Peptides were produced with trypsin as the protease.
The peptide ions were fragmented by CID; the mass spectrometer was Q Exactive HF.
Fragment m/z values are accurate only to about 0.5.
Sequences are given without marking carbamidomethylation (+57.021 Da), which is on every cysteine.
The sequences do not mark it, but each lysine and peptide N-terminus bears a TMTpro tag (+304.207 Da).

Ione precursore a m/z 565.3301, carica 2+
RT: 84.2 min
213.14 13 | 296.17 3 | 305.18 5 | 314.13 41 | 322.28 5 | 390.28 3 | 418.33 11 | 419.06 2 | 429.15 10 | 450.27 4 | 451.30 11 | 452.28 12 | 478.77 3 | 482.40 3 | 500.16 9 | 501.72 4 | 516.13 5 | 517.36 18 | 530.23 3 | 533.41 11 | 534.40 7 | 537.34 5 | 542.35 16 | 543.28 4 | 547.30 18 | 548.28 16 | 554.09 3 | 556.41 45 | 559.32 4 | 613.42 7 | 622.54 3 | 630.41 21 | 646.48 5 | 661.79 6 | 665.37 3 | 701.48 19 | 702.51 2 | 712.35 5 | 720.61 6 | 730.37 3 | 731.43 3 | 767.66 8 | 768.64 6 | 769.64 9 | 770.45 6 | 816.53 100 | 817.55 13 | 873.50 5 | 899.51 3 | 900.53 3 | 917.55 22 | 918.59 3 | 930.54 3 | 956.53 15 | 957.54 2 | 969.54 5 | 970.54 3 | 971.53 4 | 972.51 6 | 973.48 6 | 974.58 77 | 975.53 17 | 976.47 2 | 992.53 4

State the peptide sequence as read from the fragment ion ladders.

Precursor m/z = 565.3301, charge = 2+, neutral mass = 1128.646 Da.

y ions read from the C-terminal end; the starting point is water plus a proton (19.018):
y2 213.14: +194.12 = a gap that may be G + H, or P + P (this step gives no order)
y3 314.13: +100.99 = T
y4 429.15: +115.02 = D
y5 500.16: +71.01 = A
y7 712.35: +212.19 = a gap that may be D + P, or L/I + V (this step gives no order)
Whole peptide (MH+) minus the last y ion: 417.30 = L/I with the terminal +304.21

Start at 1.007 (a proton) and follow the b series from the N-terminus:
b1 418.33: +417.32 = L/I with the terminal +304.21
b2 517.36: +99.03 = V
b3 630.41: +113.05 = L/I
b4 701.48: +71.07 = A
b5 816.53: +115.05 = D
b6 917.55: +101.02 = T
b7 974.58: +57.03 = G
The gap from the last b ion to the whole peptide (MH+, less water) is 137.06, which corresponds to H

LVIADTGH matches; calculated mass 1128.646 Da. Caveat: nothing in these steps tells L from I.

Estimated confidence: 99%
Fragment ions: 816.53 = b5, 974.58 = b7, 556.41 = precursor-H2O^2, 314.13 = y3, 917.55 = b6, 630.41 = b3, 701.48 = b4, 517.36 = b2, 975.53 = b7 iso1, 956.53 = b7-H2O, 213.14 = y2, 817.55 = b5 iso1, 418.33 = b1, 429.15 = y4, 500.16 = y5, 712.35 = y7, 899.51 = b6-H2O, 296.17 = y3-H2O, 390.28 = a1, 918.59 = b6 iso1, 702.51 = b4 iso1, 957.54 = b7-H2O iso1